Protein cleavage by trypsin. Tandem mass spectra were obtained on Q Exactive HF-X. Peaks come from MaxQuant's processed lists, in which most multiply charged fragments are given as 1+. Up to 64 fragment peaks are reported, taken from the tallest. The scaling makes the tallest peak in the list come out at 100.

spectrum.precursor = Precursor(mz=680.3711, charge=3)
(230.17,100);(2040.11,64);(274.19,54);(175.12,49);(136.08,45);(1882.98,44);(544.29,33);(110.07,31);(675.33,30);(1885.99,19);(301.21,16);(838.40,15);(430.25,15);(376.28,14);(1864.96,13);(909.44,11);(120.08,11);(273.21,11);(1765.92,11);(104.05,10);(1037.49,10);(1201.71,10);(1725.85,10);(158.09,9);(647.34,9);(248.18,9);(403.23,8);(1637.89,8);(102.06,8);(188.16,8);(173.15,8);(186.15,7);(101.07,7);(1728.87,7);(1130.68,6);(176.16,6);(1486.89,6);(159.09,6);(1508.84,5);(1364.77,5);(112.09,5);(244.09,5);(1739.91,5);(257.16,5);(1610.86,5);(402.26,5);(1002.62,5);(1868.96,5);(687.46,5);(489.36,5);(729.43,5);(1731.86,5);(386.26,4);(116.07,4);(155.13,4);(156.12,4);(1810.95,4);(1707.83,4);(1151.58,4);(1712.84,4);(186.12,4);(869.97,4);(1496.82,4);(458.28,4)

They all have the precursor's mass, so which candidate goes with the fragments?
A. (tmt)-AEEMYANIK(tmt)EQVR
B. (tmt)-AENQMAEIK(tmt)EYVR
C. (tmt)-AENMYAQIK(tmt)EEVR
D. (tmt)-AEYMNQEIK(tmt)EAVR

Candidate C, (tmt)-AENMYAQIK(tmt)EEVR. Matches (b and y ions) = 10 for A, 8 for B, 15 for C and 9 for D.

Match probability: 0.99
Peaks accounted for:
m/z 101.07: imm Q
m/z 102.06: imm E
m/z 104.05: imm M
m/z 112.09: imm R-NH3
m/z 136.08: imm Y
m/z 158.09: y1-NH3+
m/z 175.12: y1+
m/z 230.17: tag ion
m/z 244.09: internal EN
m/z 257.16: y2-NH3+
m/z 273.21: a1+
m/z 274.19: y2+
m/z 301.21: b1+
m/z 402.26: a2+
m/z 403.23: y3+
m/z 430.25: b2+
m/z 544.29: b3+
m/z 647.34: a4+
m/z 675.33: b4+
m/z 729.43: internal IK(tmt)EE
m/z 838.40: b5+
m/z 909.44: b6+
m/z 1002.62: y6+
m/z 1037.49: b7+
m/z 1130.68: y7+
m/z 1201.71: y8+
m/z 1364.77: y9+
m/z 1765.92: b11+